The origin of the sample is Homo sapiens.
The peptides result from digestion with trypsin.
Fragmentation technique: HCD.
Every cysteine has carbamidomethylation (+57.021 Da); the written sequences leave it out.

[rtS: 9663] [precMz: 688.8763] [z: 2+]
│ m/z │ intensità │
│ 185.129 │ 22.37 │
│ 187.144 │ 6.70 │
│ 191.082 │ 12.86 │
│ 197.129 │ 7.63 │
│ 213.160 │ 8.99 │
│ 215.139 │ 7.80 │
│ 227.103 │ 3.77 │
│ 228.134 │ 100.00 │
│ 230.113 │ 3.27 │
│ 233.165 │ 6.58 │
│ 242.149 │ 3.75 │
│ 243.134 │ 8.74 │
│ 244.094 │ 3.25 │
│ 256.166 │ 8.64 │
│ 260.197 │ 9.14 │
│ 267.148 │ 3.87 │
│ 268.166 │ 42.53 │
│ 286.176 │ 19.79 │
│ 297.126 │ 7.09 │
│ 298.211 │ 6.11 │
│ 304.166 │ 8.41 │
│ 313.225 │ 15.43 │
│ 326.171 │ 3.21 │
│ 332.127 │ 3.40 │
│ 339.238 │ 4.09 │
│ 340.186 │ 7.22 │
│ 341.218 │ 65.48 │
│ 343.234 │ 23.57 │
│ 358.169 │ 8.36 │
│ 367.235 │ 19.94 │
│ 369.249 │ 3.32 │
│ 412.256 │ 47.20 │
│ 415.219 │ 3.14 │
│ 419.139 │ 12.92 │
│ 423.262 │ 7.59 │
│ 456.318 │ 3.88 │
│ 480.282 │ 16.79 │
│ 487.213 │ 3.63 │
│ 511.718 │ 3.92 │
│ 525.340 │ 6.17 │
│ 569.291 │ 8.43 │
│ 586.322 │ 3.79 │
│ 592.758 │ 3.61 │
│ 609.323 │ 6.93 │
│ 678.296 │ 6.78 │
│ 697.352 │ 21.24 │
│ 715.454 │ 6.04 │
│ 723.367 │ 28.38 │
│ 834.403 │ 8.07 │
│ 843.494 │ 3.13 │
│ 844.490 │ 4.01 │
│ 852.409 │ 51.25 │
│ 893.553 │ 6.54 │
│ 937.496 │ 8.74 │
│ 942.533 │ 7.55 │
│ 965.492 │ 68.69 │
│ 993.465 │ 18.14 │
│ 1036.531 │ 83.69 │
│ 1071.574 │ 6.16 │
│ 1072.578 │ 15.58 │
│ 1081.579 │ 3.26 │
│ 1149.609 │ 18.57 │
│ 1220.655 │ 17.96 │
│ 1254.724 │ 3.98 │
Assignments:
- int(AL), 185.13
- int(LE-CO), 215.14
- b2, 228.13
- int(LE), 243.13
- int(EN), 244.09
- int(ALA), 256.17
- y2, 260.20
- int(LAL), 298.21
- a3, 313.23
- b3, 341.22
- int(ALAL), 369.25
- b4, 412.26
- y3, 423.26
- y4, 480.28
- b5, 525.34
- y5, 609.32
- y6, 723.37
- y7-H2O, 834.40
- y7, 852.41
- y8, 965.49
- y9, 1036.53
- y10, 1149.61
- y11, 1220.66
Top candidate: [Carbamyl]-LALALENEGYIK
Estimated probability: 99%
Formula: C62H101N15O20
Calculated monoisotopic mass: 1375.7347 Da
Precursor error: +2.4 ppm
Matched intensity: 63%
Backbone bonds with an ion: 10 of 11
Neutral mass: 1375.738 Da
Residues whose order the peaks leave open: I11-K12